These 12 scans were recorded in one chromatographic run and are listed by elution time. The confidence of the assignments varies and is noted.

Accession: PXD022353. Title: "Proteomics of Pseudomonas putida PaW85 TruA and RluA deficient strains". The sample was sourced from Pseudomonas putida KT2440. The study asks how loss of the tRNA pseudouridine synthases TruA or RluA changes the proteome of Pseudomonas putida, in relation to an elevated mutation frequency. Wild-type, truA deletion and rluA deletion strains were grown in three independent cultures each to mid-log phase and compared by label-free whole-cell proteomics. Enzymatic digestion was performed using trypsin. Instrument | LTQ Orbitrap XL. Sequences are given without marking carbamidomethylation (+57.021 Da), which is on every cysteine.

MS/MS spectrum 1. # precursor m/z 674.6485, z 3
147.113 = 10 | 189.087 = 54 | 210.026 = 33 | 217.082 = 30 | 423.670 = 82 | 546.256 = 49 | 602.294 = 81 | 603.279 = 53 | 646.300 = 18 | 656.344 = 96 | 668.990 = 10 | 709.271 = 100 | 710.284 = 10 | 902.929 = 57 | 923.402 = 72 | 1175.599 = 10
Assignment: SEPIRLTQYSHGAGCGCK isolated at M+1
P(correct): 60%
Competing matches: other (40%)
Observed mass: 2020.924 Da (M+1 peak)
Fragment matches:
m/z 147.113: y1
m/z 189.087: a2
m/z 217.082: b2
m/z 423.670: y8++
m/z 709.271: y7
m/z 902.929: y16++
m/z 1175.599: b10

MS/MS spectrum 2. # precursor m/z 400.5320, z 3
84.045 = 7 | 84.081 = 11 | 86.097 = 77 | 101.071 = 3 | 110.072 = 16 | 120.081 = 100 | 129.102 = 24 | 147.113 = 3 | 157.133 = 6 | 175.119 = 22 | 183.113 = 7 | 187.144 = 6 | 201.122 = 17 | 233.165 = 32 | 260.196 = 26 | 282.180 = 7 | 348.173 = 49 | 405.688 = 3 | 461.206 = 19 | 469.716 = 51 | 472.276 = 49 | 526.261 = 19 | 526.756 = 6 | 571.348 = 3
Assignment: FLQDGCFRR isolated at M+1
P(correct): 99%
Molecular formula: C52H79N17O14S | Explained intensity: 68% | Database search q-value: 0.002 | Observed mass: 1198.574 Da (M+1 peak)
Fragment matches:
m/z 84.045: immonium Q-NH3
m/z 86.097: immonium L/I
m/z 101.071: immonium Q
m/z 120.081: immonium F
m/z 175.119: y1
m/z 233.165: a2
m/z 348.173: y5++
m/z 405.688: y6++
m/z 461.206: y7-NH3++
m/z 469.716: y7++
m/z 526.261: y8++

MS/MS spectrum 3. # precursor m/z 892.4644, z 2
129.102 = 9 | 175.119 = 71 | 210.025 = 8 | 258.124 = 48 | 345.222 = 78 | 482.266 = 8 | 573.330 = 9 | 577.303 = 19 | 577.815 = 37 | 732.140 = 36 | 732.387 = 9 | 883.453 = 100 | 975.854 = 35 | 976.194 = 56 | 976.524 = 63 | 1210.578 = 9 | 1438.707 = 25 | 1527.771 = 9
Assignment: RVPEEEEVLEVEGLR isolated at M+1
P(correct): 75%
Competing matches: other (25%)
Observed mass: 1782.914 Da (M+1 peak)
Fragment matches:
m/z 175.119: y1
m/z 345.222: y3
m/z 482.266: b4
m/z 573.330: y5
m/z 577.815: y10-H2O++
m/z 883.453: precursor-NH3++
m/z 1210.578: b10
m/z 1438.707: b12
m/z 1527.771: y13

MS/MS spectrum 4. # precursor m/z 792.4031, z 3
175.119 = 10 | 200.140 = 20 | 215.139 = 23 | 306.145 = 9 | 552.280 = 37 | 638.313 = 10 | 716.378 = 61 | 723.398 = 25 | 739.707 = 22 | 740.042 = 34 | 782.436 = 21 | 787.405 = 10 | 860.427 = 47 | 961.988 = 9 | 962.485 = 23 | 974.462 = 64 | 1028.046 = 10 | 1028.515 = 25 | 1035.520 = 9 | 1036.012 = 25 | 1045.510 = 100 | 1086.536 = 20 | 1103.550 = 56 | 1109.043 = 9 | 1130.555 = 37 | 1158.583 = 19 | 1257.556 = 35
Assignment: VGQNAKYDINILANGSPAIEMR isolated at M+1
P(correct): 85%
Competing matches: other (15%)
Molecular formula: C102H168N30O33S | Explained intensity: 56% | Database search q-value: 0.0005 | Observed mass: 2374.187 Da (M+1 peak)
Fragment matches:
m/z 175.119: y1
m/z 200.140: internal AK
m/z 552.280: b10++
m/z 716.378: y6
m/z 860.427: y8
m/z 974.462: y9
m/z 1045.510: y10
m/z 1086.536: b10-NH3
m/z 1103.550: b10
m/z 1158.583: y11

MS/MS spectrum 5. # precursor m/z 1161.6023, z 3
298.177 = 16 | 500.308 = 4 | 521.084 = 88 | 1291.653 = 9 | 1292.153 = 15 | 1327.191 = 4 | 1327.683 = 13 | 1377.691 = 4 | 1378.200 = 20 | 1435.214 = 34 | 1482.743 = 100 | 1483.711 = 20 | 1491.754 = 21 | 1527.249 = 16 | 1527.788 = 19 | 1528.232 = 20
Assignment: TTLLALDTATEACSVALLHDGKVTSHYEVIPR isolated at M+1
P(correct): 60%
Competing matches: other (40%)
Observed mass: 3481.785 Da (M+1 peak)
Fragment matches:
m/z 298.177: b3-H2O
m/z 500.308: b5
m/z 1291.653: y23++
m/z 1292.153: y23++ isotope
m/z 1327.191: y24++
m/z 1327.683: y24++ isotope
m/z 1377.691: y25++
m/z 1378.200: y25++ isotope
m/z 1435.214: b27++
m/z 1482.743: y13-H2O
m/z 1491.754: y27++
m/z 1527.249: y28++

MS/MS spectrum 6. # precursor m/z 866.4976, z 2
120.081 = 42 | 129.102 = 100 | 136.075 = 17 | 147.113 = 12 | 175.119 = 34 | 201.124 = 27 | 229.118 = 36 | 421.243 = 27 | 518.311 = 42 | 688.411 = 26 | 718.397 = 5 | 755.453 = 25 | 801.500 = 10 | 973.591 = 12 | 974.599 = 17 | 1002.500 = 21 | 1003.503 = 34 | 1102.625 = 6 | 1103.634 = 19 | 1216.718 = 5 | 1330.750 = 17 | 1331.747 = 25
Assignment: IGTKDLETALGIPVFR isolated at M+2
P(correct): 90%
Molecular formula: C79H132N20O23 | Explained intensity: 45% | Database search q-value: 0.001 | Observed mass: 1730.981 Da (M+2 peak)
Fragment matches:
m/z 120.081: immonium F
m/z 175.119: y1
m/z 518.311: y4
m/z 688.411: y6
m/z 801.500: y7
m/z 973.591: y9
m/z 974.599: y9 isotope
m/z 1102.625: y10
m/z 1103.634: y10 isotope
m/z 1330.750: y12
m/z 1331.747: y12 isotope

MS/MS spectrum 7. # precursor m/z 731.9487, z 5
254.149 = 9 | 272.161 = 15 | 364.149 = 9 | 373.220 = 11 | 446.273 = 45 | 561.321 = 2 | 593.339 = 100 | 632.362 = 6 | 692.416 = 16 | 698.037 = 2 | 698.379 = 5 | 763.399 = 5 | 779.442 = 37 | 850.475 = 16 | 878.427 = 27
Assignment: GITFDTGGISLKPGAGMDEMKYDMCGAASVFGTLR isolated at M+2
P(correct): 45%
Competing matches: GITFDTGGISLKPGAGMDEMKFDM(+15.99)CGAASVFGTLR isolated at M+2 (15%); other (40%)
Observed mass: 3654.707 Da (M+2 peak)
Fragment matches under the best match:
m/z 254.149: b3-H2O
m/z 272.161: b3
m/z 364.149: internal TFD
m/z 446.273: y4
m/z 593.339: y5
m/z 692.416: y6
m/z 779.442: y7
m/z 850.475: y8

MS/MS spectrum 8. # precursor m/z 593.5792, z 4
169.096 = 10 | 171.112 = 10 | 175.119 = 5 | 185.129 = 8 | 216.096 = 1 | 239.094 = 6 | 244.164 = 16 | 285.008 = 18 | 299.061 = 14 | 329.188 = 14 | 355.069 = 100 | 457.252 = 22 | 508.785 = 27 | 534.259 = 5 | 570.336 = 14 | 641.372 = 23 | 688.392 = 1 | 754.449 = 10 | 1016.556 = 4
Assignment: AGFSVDFQVRPDLAILAIQGPR isolated at M+1
P(correct): 90%
Molecular formula: C108H172N30O30 | Explained intensity: 21% | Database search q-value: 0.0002 | Observed mass: 2370.288 Da (M+1 peak)
Fragment matches:
m/z 175.119: y1
m/z 457.252: y4
m/z 570.336: y5
m/z 641.372: y6

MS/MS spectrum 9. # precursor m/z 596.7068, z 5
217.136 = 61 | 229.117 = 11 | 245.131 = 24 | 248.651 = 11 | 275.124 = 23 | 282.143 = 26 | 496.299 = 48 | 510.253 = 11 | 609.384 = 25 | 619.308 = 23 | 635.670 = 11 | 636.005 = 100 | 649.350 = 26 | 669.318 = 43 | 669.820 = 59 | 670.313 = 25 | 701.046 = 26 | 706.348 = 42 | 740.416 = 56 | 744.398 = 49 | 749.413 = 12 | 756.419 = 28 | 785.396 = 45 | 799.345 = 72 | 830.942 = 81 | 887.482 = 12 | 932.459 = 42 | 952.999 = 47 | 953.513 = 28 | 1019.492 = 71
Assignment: EVAAEFDNPVMLYSIGKDSAVMLHLAR isolated at M+3
P(correct): 90%
Molecular formula: C132H210N34O40S2 | Explained intensity: 43% | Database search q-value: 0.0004 | Observed mass: 2978.498 Da (M+3 peak)
Fragment matches:
m/z 229.117: b2
m/z 248.651: y4++
m/z 282.143: b3-H2O
m/z 496.299: y4
m/z 609.384: y5
m/z 635.670: y17+++
m/z 636.005: y17+++ isotope
m/z 649.350: y12++
m/z 701.046: y19+++
m/z 740.416: y6
m/z 749.413: y14++
m/z 830.942: y15++
m/z 887.482: y16++
m/z 952.999: y17++

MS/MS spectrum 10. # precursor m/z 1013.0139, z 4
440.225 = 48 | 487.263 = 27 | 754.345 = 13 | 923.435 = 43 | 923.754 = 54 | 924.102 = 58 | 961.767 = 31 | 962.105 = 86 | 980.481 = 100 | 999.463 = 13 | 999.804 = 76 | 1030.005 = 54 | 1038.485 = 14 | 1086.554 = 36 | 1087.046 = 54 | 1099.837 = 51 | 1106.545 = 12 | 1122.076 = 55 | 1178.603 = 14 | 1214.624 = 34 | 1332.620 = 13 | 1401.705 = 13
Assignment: AHWAAQLEAGASQADIALAIVGSDEAVAHNDNVVVLHGQV isolated at M+2
P(correct): 60%
Competing matches: other (40%)
Observed mass: 4048.026 Da (M+2 peak)
Fragment matches:
m/z 440.225: y4
m/z 754.345: b15++
m/z 980.481: y19++
m/z 1030.005: y20++
m/z 1086.554: y21++
m/z 1106.545: b11
m/z 1122.076: y22++
m/z 1178.603: y23++
m/z 1401.705: y13

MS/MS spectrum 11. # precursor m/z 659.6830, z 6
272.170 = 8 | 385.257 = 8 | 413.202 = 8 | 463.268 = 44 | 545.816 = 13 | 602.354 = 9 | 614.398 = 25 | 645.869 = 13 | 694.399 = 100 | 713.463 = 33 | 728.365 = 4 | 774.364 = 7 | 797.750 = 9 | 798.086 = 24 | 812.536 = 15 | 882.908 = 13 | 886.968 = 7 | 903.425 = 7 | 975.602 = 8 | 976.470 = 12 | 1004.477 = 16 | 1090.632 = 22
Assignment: LAIGYTLDELQNDITGGRTPASFEPSIDYVVTKLPR isolated at M+3
P(correct): 85%
Competing matches: other (15%)
Molecular formula: C177H281N45O57 | Explained intensity: 83% | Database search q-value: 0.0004 | Observed mass: 3952.054 Da (M+3 peak)
Fragment matches:
m/z 272.170: y2
m/z 385.257: y3
m/z 413.202: internal PSID
m/z 463.268: y12+++
m/z 545.816: y9++
m/z 602.354: y10++
m/z 614.398: y5
m/z 645.869: y11++
m/z 694.399: y12++
m/z 713.463: y6
m/z 797.750: y22+++
m/z 798.086: y22+++ isotope
m/z 812.536: y7
m/z 975.602: y8
m/z 1090.632: y9

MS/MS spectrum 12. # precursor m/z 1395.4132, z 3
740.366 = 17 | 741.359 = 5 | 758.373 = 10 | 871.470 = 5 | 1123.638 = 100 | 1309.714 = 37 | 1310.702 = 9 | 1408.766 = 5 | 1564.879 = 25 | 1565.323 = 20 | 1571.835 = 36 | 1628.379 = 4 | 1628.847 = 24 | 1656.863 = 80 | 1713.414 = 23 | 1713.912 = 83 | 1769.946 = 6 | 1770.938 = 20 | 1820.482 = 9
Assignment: MNINATLIGQSVAFLIFVLFCMKYVWPPVITALQER isolated at M+1
P(correct): 60%
Competing matches: other (40%)
Observed mass: 4183.218 Da (M+1 peak)
Fragment matches:
m/z 740.366: b7-H2O
m/z 741.359: b7-NH3
m/z 758.373: b7
m/z 871.470: b8
m/z 1123.638: y10
m/z 1309.714: y11
m/z 1408.766: y12
m/z 1571.835: y13
m/z 1628.379: y27++
m/z 1656.863: y28++
m/z 1713.414: y29++
m/z 1713.912: y29++ isotope
m/z 1769.946: y30++
m/z 1820.482: y31++